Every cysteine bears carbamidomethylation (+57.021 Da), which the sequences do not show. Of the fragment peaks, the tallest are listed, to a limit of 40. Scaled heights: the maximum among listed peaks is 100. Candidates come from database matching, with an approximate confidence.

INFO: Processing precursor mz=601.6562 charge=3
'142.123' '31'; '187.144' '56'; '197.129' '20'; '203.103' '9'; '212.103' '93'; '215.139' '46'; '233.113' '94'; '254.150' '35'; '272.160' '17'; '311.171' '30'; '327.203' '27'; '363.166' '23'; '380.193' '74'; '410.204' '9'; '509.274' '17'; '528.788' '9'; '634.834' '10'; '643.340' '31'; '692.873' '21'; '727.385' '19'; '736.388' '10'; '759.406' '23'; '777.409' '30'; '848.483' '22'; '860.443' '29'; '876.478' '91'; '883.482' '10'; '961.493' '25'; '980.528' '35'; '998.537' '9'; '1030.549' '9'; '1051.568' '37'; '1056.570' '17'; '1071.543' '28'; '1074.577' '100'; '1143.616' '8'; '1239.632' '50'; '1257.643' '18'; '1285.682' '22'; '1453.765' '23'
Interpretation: LTGMAFRVPTPNVSVVD
Assignment confidence: very strong
Mods: none
Calculated mass: 1801.9397 Da
Error: +3.9 ppm
Share of listed intensity explained: 67%
Stretches of unproven order: L1-T2, M4-R7, P9-T10, P11-N12, V16-D17
Marked peaks: {"y2": 233.113, "b2": 215.139, "b3": 272.160, "b7": 777.409, "b8": 876.478, "b10": 1074.577, "b12": 1285.682, "b12++": 643.340, "b13++": 692.873, "b14++": 736.388, "b2-H2O": 197.129, "b3-H2O": 254.150, "b7-H2O": 759.406, "b10-H2O": 1056.570, "b10-H2O++": 528.788, "b12-NH3++": 634.834, "b14-H2O": 1453.765, "b14-H2O++": 727.385, "a2": 187.144, "a8": 848.483, "internal PN": 212.103, "internal PNV": 311.171, "internal PTPN": 410.204, "internal PTPNV": 509.274}

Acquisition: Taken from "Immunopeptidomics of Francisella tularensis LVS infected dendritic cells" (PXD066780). Note that the peptides were measured with no protease digestion. Analysis was carried out on Q Exactive.